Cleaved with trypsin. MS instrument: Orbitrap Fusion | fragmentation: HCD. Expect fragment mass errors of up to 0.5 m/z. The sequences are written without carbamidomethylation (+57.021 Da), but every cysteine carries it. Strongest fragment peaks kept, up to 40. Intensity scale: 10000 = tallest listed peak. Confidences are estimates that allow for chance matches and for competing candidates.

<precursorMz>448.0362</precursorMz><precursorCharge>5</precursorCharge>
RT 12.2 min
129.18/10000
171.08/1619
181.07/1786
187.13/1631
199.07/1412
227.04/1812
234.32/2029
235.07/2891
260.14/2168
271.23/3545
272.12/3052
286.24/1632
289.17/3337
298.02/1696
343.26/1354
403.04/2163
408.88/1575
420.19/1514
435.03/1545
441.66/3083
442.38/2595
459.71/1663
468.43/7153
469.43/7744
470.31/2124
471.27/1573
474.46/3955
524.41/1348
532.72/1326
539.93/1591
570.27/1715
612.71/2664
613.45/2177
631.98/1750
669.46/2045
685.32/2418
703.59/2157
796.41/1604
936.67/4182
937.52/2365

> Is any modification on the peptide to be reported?
None to report.

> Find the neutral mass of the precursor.
The value is 2235.145 Da, the product of (m/z − 1.00728) and 5.

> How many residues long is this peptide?
Peptide length = 20 residues.

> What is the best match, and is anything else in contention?
EDVERGQVVCKPGSVKPHSK (prob. 99%)

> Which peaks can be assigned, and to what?
234.32 y2, 468.43 y4, 936.67 y9, 442.38 y12^3, 631.98 y17^3, 129.18 y1-18, 669.46 b6-17, 937.52 y9+i

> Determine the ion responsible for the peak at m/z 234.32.
The peak at m/z 234.32 comes from y2, that is, the last 2 residues (SK), charge 1+.